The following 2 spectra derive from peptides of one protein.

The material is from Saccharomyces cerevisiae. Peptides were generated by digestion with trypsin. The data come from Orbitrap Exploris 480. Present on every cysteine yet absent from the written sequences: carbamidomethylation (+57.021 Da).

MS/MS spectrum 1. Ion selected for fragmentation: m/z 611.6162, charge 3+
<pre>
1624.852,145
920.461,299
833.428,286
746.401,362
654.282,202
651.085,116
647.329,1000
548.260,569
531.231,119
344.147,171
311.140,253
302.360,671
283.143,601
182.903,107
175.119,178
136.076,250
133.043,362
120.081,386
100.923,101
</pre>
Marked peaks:
175.119	y1 +R
548.260	y4 +NCV
647.329	y5 +V
746.401	y6 +V
833.428	y7 +S
920.461	y8 +S
311.140	b2 +FY
654.282	b5 +VED
531.231	y4-NH3
283.143	a2
344.147	internal-VED
120.081	Imm-F
133.043	Imm-C(cam)
136.076	Imm-Y
Best match: FYVEDVCSSVVNCVR
Confidence in the match: very high, 99%

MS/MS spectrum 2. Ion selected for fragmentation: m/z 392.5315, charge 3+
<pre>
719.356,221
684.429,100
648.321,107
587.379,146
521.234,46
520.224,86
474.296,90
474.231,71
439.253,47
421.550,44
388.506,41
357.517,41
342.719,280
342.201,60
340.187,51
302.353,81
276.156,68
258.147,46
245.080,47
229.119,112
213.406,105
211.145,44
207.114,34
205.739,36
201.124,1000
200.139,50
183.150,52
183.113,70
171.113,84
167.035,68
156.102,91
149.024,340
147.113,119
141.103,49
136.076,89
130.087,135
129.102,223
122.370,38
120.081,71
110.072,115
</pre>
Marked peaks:
147.113	y1 +K
276.156	y2 +E
520.224	y4 +DE
648.321	y5 +K
719.356	y6 +A
229.119	b2 +DI
129.102	y1-H2O
130.087	y1-NH3
258.147	y2-H2O
201.124	a2
200.139	internal-AK
342.201	internal-IDL
Best match: DIDLAKDEEK
Confidence in the match: very high, 99%

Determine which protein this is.
Mitochondrial import inner membrane translocase subunit TIM54 (TIM54, P47045).

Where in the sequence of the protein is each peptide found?
FYVEDVCSSVVNCVR (397-411), DIDLAKDEEK (423-432).

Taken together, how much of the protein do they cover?
Sequence coverage: 25/478 residues, 5%.